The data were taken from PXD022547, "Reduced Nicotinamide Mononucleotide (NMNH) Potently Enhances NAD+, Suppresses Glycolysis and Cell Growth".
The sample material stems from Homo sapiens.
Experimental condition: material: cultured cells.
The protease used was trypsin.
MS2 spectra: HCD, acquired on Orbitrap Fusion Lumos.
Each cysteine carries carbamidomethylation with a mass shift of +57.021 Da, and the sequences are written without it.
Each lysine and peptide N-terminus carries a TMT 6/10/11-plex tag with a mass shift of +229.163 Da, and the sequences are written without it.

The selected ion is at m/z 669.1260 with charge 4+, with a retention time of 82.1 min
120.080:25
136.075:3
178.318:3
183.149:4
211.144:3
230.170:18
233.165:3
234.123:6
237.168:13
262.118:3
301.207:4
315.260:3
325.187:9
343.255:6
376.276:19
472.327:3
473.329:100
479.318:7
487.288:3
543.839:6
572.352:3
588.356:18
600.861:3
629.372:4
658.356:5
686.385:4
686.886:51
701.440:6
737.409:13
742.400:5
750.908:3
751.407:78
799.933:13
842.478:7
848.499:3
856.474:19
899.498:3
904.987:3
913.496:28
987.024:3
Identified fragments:
120.080	imm F
183.149	internal PL-CO
211.144	internal PL
230.170	intact tag
234.123	internal NF-CO
237.168	y_2^2+
262.118	internal NF
301.207	b_1
325.187	internal PLN
376.276	y_1
473.329	y_2
479.318	b_4^2+
487.288	b_2
543.839	b_5^2+
572.352	b_6^2+
588.356	y_3
600.861	b_7^2+
629.372	b_8^2+
686.886	b_9^2+
701.440	y_4
742.400	b_10-H2O^2+
751.407	b_10^2+
799.933	b_11^2+
856.474	b_12^2+
904.987	b_13-NH3^2+
913.496	b_13^2+
987.024	b_14^2+
Suggested sequence: AWLKEGGGDEPLNFLDPK (near certain)
Mods: only the fixed ones
Elemental formula: C115[13C]12H196N25[15N]3O34
Organism: Homo sapiens
Stretches of unproven order: L3-K4